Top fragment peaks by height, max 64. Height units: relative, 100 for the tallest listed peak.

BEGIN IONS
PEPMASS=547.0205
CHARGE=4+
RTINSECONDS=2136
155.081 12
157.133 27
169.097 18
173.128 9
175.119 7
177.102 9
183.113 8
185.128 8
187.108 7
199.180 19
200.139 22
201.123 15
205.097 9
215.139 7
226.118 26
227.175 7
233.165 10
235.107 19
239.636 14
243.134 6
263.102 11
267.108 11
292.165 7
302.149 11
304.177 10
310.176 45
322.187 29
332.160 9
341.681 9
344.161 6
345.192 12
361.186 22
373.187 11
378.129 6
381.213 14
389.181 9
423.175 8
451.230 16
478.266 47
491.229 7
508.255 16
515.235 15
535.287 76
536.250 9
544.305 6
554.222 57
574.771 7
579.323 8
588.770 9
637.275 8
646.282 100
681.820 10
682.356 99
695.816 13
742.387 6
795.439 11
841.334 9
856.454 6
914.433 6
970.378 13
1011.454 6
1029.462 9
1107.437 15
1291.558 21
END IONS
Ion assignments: 646.282 -> b11²⁺, 682.356 -> y6, 535.287 -> y5, 478.266 -> y4, 310.176 -> y2, 322.187 -> b3, 157.133 -> a2, 226.118 -> b4²⁺, 1291.558 -> b11, 235.107 -> internal AY, 169.097 -> internal PA, 451.230 -> b4, 515.235 -> b9²⁺, 239.636 -> y4²⁺, 381.213 -> y3, 695.816 -> b12²⁺, 155.081 -> internal GP, 373.187 -> internal FGPA, 263.102 -> internal DF, 795.439 -> y7, 302.149 -> internal FGP, 267.108 -> internal HE, 304.177 -> b3-H2O, 341.681 -> y6²⁺, 588.770 -> b10²⁺, 177.102 -> internal FG-CO, 332.160 -> internal PAY, 389.181 -> internal GPAY, 1029.462 -> b9, 205.097 -> internal FG, 637.275 -> b11-H2O²⁺, 579.323 -> b5, 185.128 -> b2, 292.165 -> y2-H2O, 378.129 -> internal DDF, 742.387 -> b6, 1011.454 -> b9-H2O, 914.433 -> b8
Peptide candidates: {"AIHEKYGDDFDVLFGPAYK": 0.99}
Monoisotopic mass: 2184.0528 Da
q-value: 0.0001
Precursor neutral mass: 2184.053 Da
Order not fixed by the main ion series: A1-I2, G7-D8, Y18-K19

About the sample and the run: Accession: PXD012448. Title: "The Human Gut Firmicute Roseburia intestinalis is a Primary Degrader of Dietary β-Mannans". Origin (species): Roseburia intestinalis L1-82. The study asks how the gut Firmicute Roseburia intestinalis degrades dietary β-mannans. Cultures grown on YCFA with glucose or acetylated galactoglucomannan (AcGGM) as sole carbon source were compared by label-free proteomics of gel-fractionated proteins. Conditions of this sample: strain: L1-82; genome: PRJNA30005; medium: YCFA with 0.5% glucose; time: mid-exponential phase. The protease here was trypsin. The measurements used Q Exactive as the mass spectrometer and HCD for fragmentation.